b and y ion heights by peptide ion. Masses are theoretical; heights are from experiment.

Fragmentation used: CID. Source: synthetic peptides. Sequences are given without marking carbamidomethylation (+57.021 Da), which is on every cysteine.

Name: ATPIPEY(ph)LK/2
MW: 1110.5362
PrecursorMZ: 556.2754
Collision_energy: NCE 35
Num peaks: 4
383.229 60 b4
470.233 999 y7(2+)
729.322 190 y5
939.459 60 y7

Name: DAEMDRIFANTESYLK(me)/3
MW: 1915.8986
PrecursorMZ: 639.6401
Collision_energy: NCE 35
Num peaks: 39
187.071 70 b2
219.142 10 y3(2+)
274.213 40 y2
316.114 200 b3
327.179 10 y5(2+)
359.645 40 b6(2+)
377.703 60 y6(2+)
416.187 110 b7(2+)
434.724 80 y7(2+)
437.276 90 y3
447.154 100 b4
470.243 80 y8(2+)
489.721 450 b8(2+)
524.308 240 y4
525.240 599 b9(2+)
543.777 280 y9(2+)
562.181 80 b5
582.261 260 b10(2+)
600.319 80 y10(2+)
632.785 170 b11(2+)
653.350 400 y5
678.370 90 y11(2+)
697.306 180 b12(2+)
718.282 120 b6
735.883 350 y12(2+)
740.822 30 b13(2+)
754.398 220 y6
801.403 460 y13(2+)
822.354 30 b14(2+)
831.367 290 b7
865.925 999 y14(2+)
868.441 310 y7
878.896 120 b15(2+)
901.443 10 y15(2+)
939.478 230 y8
978.435 200 b8
1049.472 200 b9
1086.547 70 y9
1163.515 50 b10

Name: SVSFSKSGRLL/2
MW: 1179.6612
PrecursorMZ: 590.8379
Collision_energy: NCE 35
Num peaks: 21
187.108 50 b2
274.140 60 b3
337.221 30 y6(2+)
380.737 90 y7(2+)
401.287 20 y3
421.208 20 b4
454.272 230 y8(2+)
458.309 170 y4
468.749 200 b9(2+)
497.788 999 y9(2+)
508.240 50 b5
525.291 160 b10(2+)
545.341 549 y5
547.322 80 y10(2+)
636.335 20 b6
673.436 310 y6
723.367 60 b7
760.468 509 y7
907.536 110 y8
936.490 30 b9
994.568 290 y9

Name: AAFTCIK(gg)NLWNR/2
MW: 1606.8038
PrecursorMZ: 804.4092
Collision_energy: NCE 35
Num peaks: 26
289.162 240 y2
290.150 30 b3
391.198 100 b4
472.757 40 y6(2+)
475.241 859 y3
529.299 30 y7(2+)
551.228 90 b5
588.325 380 y4
609.314 140 y8(2+)
659.838 30 y9(2+)
660.332 639 b10(2+)
664.312 160 b6
702.368 999 y5
717.353 20 b11(2+)
733.372 629 y10(2+)
768.891 70 y11(2+)
906.450 410 b7
944.506 879 y6
1020.493 150 b8
1057.590 370 y7
1133.577 480 b9
1217.621 290 y8
1318.668 130 y9
1319.656 300 b10
1433.699 110 b11
1465.737 10 y10

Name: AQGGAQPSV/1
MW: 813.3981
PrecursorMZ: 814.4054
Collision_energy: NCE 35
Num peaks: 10
257.124 30 b3
302.171 110 y3
314.146 120 b4
385.183 140 b5
430.230 100 y4
513.242 999 b6
558.288 20 y6
610.294 60 b7
615.310 290 y7
697.326 180 b8

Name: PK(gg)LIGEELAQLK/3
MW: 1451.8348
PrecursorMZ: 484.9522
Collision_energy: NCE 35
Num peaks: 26
147.113 20 y1
260.197 140 y2
283.687 10 b4(2+)
286.692 150 y5(2+)
312.197 10 b5(2+)
340.198 20 b2
351.213 90 y6(2+)
376.719 380 b6(2+)
388.255 180 y3
415.735 30 y7(2+)
441.240 659 b7(2+)
444.245 70 y8(2+)
453.282 30 b3
459.293 999 y4
497.782 400 b8(2+)
500.787 10 y9(2+)
533.301 170 b9(2+)
566.366 190 b4
572.377 539 y5
597.330 200 b10(2+)
623.388 110 b5
653.872 230 b11(2+)
701.419 270 y6
752.430 190 b6
881.473 230 b7
887.483 10 y8

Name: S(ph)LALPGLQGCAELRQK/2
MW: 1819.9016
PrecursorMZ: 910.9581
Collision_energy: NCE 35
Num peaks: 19
281.090 10 b2
352.127 50 b3
431.272 30 y3
544.357 60 y4
545.277 20 y9(2+)
630.330 20 y11(2+)
673.399 20 y5
678.856 999 y12(2+)
735.398 230 y13(2+)
744.436 30 y6
770.917 120 y14(2+)
827.459 80 y15(2+)
860.428 20 b8
904.467 20 y7
961.488 80 y8
1089.547 50 y9
1202.631 10 y10
1259.652 10 y11
1356.705 120 y12

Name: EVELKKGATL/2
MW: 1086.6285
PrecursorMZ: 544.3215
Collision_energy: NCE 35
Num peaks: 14
229.118 187 b2
233.150 125 y2
358.161 312 b3
365.745 437 y7(2+)
430.266 437 y8(2+)
471.245 125 b4
478.774 937 b9(2+)
479.800 999 y9(2+)
489.303 500 y5
599.340 250 b5
617.398 687 y6
730.482 624 y7
855.493 187 b8
859.525 749 y8